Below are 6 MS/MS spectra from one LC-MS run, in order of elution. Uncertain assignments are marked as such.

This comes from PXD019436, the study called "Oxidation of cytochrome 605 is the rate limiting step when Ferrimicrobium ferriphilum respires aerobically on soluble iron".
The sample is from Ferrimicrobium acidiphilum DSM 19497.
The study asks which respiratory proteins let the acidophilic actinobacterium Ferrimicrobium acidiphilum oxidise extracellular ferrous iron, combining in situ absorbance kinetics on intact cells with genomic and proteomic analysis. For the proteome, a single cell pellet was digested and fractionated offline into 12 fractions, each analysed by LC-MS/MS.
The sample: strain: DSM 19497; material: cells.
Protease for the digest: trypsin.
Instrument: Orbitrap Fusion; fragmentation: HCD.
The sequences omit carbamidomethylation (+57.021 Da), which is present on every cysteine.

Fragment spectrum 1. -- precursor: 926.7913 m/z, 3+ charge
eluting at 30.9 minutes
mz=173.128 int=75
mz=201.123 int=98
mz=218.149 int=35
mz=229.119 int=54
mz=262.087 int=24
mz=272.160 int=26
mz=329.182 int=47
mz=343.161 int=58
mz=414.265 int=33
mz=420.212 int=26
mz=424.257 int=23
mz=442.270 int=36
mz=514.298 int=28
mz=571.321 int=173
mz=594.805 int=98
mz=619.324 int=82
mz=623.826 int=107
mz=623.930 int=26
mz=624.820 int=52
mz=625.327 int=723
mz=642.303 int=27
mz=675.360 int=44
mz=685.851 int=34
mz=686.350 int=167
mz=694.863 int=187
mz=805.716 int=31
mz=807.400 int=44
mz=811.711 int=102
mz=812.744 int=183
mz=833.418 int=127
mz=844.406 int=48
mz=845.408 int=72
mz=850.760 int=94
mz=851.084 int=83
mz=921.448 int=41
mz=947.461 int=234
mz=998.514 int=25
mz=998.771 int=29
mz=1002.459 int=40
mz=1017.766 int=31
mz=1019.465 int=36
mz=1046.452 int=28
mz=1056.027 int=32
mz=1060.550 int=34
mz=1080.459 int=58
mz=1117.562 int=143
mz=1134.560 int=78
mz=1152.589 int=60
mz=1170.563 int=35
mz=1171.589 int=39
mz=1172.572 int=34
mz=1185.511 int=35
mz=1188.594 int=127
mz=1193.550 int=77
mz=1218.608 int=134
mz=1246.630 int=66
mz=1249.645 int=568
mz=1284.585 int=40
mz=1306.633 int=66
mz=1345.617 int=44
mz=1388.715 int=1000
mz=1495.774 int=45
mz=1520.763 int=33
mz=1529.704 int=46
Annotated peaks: 675.360 y6; 1152.589 y11; 1249.645 y12; 625.327 y12++; 1495.774 y14; 998.514 y19++; 1134.560 y22++; 1218.608 y24++; 812.744 y24+++; 850.760 y25+++; 229.119 b2; 343.161 b3; 1529.704 b15; 201.123 a2
Hits:
  VENPAGTNGQSEVFVPPSGHVAGVW[+15.9949]AR (outside chance, 35%)

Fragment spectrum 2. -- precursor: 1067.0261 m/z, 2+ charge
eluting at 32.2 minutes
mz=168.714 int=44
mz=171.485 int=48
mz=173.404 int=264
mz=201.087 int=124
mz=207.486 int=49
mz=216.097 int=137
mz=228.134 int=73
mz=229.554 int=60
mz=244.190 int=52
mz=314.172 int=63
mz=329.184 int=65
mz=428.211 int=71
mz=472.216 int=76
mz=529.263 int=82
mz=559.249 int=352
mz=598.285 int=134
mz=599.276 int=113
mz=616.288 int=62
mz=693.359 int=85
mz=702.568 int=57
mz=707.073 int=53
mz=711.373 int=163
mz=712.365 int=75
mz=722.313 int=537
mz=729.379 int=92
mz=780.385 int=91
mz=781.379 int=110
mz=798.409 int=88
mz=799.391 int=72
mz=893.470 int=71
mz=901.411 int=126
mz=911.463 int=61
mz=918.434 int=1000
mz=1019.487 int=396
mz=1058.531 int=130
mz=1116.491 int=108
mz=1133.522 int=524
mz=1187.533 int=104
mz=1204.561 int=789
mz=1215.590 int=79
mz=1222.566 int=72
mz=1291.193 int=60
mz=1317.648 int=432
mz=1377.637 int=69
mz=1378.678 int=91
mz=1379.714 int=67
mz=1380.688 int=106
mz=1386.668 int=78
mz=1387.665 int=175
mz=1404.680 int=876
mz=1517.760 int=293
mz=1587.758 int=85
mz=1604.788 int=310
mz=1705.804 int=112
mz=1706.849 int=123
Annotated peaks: 472.216 y4; 559.249 y5; 722.313 y6; 918.434 y8; 1019.487 y9; 1133.522 y10; 1204.561 y11; 1317.648 y12; 1404.680 y13; 1517.760 y14; 1604.788 y15; 201.087 b2; 314.172 b3; 428.211 b4; 529.263 b5; 616.288 b6; 729.379 b7; 901.411 y8-NH3; 1116.491 y10-NH3; 1187.533 y11-NH3; 1386.668 y13-H2O; 1387.665 y13-NH3; 1587.758 y15-NH3; 598.285 b6-H2O; 711.373 b7-H2O; 798.409 b8-H2O; 799.391 b8-NH3; 216.097 int(NT); 228.134 int(LN); 329.184 int(LNT)
Hits:
  AELNTSLSLANTPVYSN[-17.0265]NNK (outside chance, 25%)
  AELNTSLSLANTPVYSNN[-17.0265]NK (outside chance, 25%)
  AELNTSLSLANTPVYSNNN[-17.0265]K (outside chance, 25%)
The fragments leave the site open.

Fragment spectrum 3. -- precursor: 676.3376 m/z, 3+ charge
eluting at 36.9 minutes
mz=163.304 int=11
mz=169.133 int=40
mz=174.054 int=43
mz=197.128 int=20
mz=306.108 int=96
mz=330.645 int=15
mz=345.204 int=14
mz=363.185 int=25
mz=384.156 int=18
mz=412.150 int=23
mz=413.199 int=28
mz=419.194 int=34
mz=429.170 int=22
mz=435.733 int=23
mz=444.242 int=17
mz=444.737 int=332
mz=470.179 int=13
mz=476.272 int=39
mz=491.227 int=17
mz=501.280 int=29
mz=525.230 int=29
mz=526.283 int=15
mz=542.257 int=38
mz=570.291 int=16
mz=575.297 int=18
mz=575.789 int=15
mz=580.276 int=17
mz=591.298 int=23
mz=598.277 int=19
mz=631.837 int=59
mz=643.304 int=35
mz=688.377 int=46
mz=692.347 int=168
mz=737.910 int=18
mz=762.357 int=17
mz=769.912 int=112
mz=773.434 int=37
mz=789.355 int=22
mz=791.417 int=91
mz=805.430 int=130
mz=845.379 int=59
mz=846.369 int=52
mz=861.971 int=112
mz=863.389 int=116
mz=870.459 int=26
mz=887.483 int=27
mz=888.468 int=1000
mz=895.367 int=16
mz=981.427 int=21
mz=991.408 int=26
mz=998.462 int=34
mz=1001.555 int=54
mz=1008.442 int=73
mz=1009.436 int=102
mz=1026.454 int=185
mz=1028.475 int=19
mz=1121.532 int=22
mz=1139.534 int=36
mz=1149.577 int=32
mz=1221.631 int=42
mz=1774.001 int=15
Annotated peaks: 363.185 y3; 476.272 y4; 591.298 y5; 692.347 y6; 791.417 y7; 888.468 y8; 444.737 y8++; 1001.555 y9; 501.280 y9++; 1221.631 y11; 429.170 b5; 542.257 b6; 643.304 b7; 863.389 b9; 1026.454 b10; 1139.534 b11; 870.459 y8-H2O; 435.733 y8-H2O++; 412.150 b5-NH3; 525.230 b6-NH3; 845.379 b9-H2O; 846.369 b9-NH3; 1008.442 b10-H2O; 1009.436 b10-NH3; 1121.532 b11-H2O; 998.462 a10; 169.133 int(PV-CO); 197.128 int(PV); 384.156 int(YGY); 526.283 int(PVTDL)
Hits:
  AGN[+0.9840]NAITYGYLPVTDLSQ[+0.9840]K (favoured, 65%)
  AGNN[+0.9840]AITYGYLPVTDLSQ[+0.9840]K (outside chance, 30%)
The fragments leave the site open.

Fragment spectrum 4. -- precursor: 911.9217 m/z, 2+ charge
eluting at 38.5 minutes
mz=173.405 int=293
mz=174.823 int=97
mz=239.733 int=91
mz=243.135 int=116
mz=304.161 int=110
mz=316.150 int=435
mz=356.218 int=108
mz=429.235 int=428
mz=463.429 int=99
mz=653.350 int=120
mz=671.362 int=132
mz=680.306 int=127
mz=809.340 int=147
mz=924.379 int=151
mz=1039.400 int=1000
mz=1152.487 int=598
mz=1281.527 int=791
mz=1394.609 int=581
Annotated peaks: 304.161 y2; 680.306 y5; 809.340 y6; 924.379 y7; 1039.400 y8; 1152.487 y9; 1281.527 y10; 1394.609 y11; 316.150 b3; 429.235 b4; 671.362 b6; 653.350 b6-H2O; 243.135 int(EI); 356.218 int(EIL)
Hits:
  SVEILELN[+0.9840]DQ[+0.9840]NFDER (probable, 95%)

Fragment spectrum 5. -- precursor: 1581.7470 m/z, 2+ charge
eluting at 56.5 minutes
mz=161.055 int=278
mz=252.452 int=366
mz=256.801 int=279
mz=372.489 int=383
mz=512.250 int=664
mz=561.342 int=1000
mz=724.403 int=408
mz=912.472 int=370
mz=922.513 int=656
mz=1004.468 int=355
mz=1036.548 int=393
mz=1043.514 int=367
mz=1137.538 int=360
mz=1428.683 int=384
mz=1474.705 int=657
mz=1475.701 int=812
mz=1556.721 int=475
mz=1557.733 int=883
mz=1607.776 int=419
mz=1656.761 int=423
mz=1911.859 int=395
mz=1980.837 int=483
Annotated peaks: 561.342 y5; 724.403 y6; 922.513 y8; 1036.548 y9; 1428.683 y12; 1557.733 y13; 512.250 int(PWID)
Hits:
  VNPWIDLGFDYWVENYN[+0.9840]NPTYGPLFK (uncertain, 60%)
  VNPWIDLGFDYWVEN[+0.9840]YNNPTYGPLFK (outside chance, 25%)
The fragments leave the site open.

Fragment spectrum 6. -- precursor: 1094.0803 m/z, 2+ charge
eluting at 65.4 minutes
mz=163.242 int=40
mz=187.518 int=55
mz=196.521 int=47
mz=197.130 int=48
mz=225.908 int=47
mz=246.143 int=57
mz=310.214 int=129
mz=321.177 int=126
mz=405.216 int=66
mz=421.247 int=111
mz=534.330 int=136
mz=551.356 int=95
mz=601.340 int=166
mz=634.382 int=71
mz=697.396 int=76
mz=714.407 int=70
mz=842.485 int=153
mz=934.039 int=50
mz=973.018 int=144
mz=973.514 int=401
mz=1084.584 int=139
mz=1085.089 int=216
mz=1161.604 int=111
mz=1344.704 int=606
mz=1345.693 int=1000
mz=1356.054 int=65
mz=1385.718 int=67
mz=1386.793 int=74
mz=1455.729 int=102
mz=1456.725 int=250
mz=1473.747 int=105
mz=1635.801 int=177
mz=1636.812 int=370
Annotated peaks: 321.177 y3; 634.382 y6; 1161.604 y11; 1345.693 y13; 1473.747 y14; 1636.812 y15; 973.514 y18++; 551.356 b5; 842.485 b7; 1455.729 y14-H2O; 1456.725 y14-NH3; 421.247 b4-NH3; 534.330 b5-NH3; 697.396 b6-NH3; 1085.089 precursor-H2O++; 197.130 int(PV); 310.214 int(LPV); 405.216 int(IYQ); 601.340 int(PVIYQ)
Hits:
  QLPVIYQPSPDN[+0.9840]SISLISSK (favoured, 80%)